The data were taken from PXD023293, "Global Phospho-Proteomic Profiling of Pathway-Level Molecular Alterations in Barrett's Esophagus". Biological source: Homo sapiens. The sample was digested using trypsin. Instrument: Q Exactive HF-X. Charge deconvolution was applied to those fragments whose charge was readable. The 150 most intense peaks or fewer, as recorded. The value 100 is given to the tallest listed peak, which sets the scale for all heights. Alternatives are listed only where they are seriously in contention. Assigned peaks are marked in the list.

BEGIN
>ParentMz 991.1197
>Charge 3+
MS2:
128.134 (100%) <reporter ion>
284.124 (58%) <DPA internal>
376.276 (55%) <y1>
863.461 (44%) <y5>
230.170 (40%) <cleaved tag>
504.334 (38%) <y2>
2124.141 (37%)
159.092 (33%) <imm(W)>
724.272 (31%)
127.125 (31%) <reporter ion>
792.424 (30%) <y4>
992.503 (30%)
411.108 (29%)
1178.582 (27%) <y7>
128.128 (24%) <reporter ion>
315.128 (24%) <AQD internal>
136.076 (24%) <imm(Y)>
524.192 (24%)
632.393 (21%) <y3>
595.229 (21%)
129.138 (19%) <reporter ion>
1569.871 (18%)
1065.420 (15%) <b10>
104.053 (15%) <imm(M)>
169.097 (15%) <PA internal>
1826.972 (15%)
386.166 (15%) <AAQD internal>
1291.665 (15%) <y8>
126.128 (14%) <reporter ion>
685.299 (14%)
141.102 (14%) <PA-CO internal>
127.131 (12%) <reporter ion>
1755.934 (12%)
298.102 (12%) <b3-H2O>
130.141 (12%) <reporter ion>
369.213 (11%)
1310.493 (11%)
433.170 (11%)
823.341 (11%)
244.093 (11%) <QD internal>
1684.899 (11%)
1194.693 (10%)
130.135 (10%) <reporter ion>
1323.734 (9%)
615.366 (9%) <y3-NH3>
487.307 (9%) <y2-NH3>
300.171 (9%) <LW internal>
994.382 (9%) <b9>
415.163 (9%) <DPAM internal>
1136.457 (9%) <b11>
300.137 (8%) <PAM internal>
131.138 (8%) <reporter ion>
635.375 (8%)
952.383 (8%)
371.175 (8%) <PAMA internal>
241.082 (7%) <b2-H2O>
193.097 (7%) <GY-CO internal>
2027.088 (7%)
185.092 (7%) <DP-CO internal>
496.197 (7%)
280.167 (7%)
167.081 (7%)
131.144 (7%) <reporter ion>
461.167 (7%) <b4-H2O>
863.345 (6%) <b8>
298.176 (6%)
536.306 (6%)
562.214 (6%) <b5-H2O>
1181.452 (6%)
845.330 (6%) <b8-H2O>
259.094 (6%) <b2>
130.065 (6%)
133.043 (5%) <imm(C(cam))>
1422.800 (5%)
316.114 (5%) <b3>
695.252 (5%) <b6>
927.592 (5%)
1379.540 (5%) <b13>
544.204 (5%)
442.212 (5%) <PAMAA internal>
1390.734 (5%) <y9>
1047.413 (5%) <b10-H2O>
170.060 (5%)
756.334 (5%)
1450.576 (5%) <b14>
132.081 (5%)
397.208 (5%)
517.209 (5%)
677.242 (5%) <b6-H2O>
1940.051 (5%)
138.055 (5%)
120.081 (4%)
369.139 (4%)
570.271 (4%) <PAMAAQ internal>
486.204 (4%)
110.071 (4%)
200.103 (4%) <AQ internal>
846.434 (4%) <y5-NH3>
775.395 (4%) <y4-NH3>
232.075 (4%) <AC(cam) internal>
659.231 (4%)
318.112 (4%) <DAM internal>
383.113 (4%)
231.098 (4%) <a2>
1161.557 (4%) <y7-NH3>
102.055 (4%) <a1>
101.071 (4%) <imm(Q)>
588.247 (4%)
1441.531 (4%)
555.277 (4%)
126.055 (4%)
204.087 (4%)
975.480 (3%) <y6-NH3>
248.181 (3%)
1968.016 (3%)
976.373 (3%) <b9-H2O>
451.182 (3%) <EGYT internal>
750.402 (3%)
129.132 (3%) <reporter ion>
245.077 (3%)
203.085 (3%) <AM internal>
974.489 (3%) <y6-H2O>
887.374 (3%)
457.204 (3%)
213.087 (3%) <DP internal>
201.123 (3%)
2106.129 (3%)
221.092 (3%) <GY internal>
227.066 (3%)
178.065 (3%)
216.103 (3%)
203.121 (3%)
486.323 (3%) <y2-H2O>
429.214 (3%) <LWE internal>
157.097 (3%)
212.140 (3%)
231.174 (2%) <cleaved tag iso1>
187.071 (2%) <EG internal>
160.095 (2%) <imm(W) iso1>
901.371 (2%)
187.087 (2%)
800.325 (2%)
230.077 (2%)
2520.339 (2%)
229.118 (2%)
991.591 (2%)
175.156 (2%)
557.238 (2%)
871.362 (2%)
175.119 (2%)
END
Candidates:
1. EEGYTDPAMAAQDAMVLWEAC(cam)QQK(tmt) - firm, 99%
PTMs: carbamidomethylation on C21 and a TMT 6/10/11-plex tag on K24; Calculated mass: 2970.3401 Da; Mass error: -0.9 ppm; Intensity explained: 65%; Source protein: Annexin A10 (ANXA10, Q9UJ72); Position in protein: 164-187; Species: Homo sapiens; Measured neutral mass: 2970.337 Da; Order not fixed by the main ion series: Y4-D6, P7-A8, Q12-D13, W18-E19